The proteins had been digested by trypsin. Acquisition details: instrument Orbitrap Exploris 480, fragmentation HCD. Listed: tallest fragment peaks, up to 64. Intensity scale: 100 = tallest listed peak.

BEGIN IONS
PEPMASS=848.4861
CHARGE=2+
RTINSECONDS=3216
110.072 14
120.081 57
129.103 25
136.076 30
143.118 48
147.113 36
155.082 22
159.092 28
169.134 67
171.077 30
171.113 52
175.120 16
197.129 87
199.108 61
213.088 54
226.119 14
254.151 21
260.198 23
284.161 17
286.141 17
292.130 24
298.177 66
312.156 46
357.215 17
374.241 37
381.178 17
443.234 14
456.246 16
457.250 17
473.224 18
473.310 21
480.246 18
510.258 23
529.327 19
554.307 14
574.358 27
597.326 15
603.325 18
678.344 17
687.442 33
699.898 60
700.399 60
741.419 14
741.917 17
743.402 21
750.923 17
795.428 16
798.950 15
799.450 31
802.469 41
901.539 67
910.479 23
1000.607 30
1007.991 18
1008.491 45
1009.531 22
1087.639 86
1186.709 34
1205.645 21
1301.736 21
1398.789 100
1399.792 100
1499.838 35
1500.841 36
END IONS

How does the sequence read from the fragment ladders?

The precursor ion at m/z 848.4861 carries charge 2+, so its neutral mass is 1694.958 Da.

y ladder, starting at 19.018 for water plus a proton, read from the C-terminus:
y1 147.113: +128.095 = K
y2 260.198: +113.085 = L/I
y3 374.241: +114.043 = N
y4 473.310: +99.069 = V
y5 574.358: +101.048 = T
y6 687.442: +113.084 = L/I
y7 802.469: +115.027 = D
y8 901.539: +99.070 = V
y9 1000.607: +99.068 = V
y10 1087.639: +87.032 = S
y11 1186.709: +99.070 = V
y12 1301.736: +115.027 = D
y13 1398.789: +97.053 = P
y14 1499.838: +101.049 = T
MH+ exceeds the last y ion by 196.13, corresponding to a gap that may be P + V (this step gives no order)

For the b series, read from the N-terminus and start from a proton (1.007):
b2 197.129: +196.122 = a gap that may be P + V (this step gives no order)
b3 298.177: +101.048 = T
b5 510.258: +212.081 = a gap that may be D + P (this step gives no order)
b? 795.428: +285.170 = a gap that this step does not resolve
b? 1009.531: +214.103 = a gap that may be D + V (this step gives no order)

These steps get as far as [196.122]TPDVSVVDLTVNLK, leaving the gaps open. I and L are not distinguished.

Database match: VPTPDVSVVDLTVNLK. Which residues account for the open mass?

196.122: VP, 196.121 by calculation
The peptide's calculated mass is 1694.945 Da.

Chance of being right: 99%
Annotation: {"y13 isotope": 1399.792, "y13": 1398.789, "b2": 197.129, "y10": 1087.639, "a2": 169.134, "y8": 901.539, "b3": 298.177, "internal PT": 199.108, "y13 2+ isotope": 700.399, "y13 2+": 699.898, "internal PD": 213.088, "internal PT-CO": 171.113, "internal PDV": 312.156, "y7": 802.469, "y3": 374.241, "y1": 147.113, "y14 isotope": 1500.841, "y14": 1499.838, "y11": 1186.709, "y6": 687.442, "y9": 1000.607, "y5": 574.358, "y1-H2O": 129.103, "b5": 510.258, "y2": 260.198, "b10": 1009.531, "y4": 473.310, "b12-H2O": 1205.645, "y12": 1301.736, "y14-H2O 2+ isotope": 741.917, "b7-H2O": 678.344, "y3-NH3": 357.215, "b8": 795.428, "y15 2+": 798.950, "internal PDVSVV": 597.326, "y14-H2O 2+": 741.419}